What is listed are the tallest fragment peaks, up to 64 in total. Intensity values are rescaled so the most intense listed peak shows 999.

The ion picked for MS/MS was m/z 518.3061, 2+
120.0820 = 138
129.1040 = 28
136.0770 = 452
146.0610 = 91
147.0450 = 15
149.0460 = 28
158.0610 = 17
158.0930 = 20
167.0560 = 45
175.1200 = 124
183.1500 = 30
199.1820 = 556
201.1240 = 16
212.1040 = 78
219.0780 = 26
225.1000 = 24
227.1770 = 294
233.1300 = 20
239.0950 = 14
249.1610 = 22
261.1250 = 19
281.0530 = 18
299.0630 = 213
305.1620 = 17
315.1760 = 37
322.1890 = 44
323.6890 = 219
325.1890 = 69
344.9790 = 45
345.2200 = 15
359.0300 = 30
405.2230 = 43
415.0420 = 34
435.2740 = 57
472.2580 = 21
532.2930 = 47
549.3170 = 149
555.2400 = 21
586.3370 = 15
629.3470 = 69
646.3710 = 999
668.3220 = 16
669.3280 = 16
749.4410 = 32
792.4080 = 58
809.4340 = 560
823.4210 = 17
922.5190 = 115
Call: LLYPNLFR
Confidence: near certain
Could also be: nothing close
PTMs: none | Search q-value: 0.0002 | Order taken from the database: none
Labelled peaks: 175.1200 y1 | 322.1890 y2 | 435.2740 y3 | 549.3170 y4 | 646.3710 y5 | 323.6890 y5++ | 809.4340 y6 | 405.2230 y6++ | 922.5190 y7 | 227.1770 b2 | 158.0930 y1-NH3 | 305.1620 y2-NH3 | 532.2930 y4-NH3 | 629.3470 y5-NH3 | 315.1760 y5-NH3++ | 792.4080 y6-NH3 | 199.1820 a2 | 212.1040 int(PN) | 233.1300 int(YP-CO) | 261.1250 int(YP) | 325.1890 int(PNL) | 472.2580 int(PNLF) | 120.0820 immonium F | 136.0770 immonium Y

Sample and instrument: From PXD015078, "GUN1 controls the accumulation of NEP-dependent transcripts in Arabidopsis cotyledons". The sample material stems from Arabidopsis thaliana. Conditions of this sample: strain: Col-0; genotype: wild type; material: seedlings (cotyledons); treatment: lincomycin; time: 6 days after sowing; extract: soluble protein fraction. The protease used was trypsin. The peptides were measured on Q Exactive.